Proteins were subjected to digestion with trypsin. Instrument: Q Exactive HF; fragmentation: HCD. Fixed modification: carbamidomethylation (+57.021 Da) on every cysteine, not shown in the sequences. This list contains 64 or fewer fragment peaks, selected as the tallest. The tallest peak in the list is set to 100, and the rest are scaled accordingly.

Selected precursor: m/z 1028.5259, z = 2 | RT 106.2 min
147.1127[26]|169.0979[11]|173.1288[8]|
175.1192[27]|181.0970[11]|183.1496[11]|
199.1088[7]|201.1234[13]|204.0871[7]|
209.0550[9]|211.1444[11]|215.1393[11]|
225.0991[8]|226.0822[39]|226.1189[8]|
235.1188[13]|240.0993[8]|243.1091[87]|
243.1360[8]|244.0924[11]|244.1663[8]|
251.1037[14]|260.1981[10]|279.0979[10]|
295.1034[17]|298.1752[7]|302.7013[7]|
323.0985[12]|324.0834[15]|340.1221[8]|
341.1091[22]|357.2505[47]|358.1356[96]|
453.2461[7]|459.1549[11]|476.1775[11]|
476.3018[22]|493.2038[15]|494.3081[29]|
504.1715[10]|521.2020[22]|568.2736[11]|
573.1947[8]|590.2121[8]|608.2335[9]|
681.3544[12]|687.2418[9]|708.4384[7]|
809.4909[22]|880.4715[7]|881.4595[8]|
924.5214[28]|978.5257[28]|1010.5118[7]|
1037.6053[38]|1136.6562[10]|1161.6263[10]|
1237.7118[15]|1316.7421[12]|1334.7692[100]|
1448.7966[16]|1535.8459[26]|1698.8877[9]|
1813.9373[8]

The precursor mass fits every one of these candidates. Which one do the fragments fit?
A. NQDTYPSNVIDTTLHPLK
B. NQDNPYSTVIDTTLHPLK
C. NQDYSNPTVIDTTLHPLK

C; NQDYSNPTVIDTTLHPLK. Matches among the b and y ions: 13 for A, 14 for B and 19 for C.

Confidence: 99%
Assigned peaks: 147.1127 y1; 173.1288 internal TV-28; 181.0970 internal PT-18; 183.1496 internal PL-28; 199.1088 internal PT; 201.1234 internal TV; 211.1444 internal PL; 215.1393 internal TL; 225.0991 b2-18; 226.0822 b2-17; 235.1188 internal HP; 243.1091 b2; 244.0924 internal QD; 251.1037 internal YS; 260.1981 y2; 279.0979 internal DY; 298.1752 internal PTV; 340.1221 b3-18; 341.1091 b3-17; 357.2505 y3; 358.1356 b3; 453.2461 internal TTLH; 476.3018 y4-18; 493.2038 a4; 494.3081 y4; 504.1715 b4-17; 521.2020 b4; 590.2121 b5-18; 608.2335 b5; 708.4384 y6; 809.4909 y7; 924.5214 y8; 1037.6053 y9; 1136.6562 y10; 1237.7118 y11; 1316.7421 y12-18; 1334.7692 y12; 1448.7966 y13; 1535.8459 y14; 1698.8877 y15; 1813.9373 y16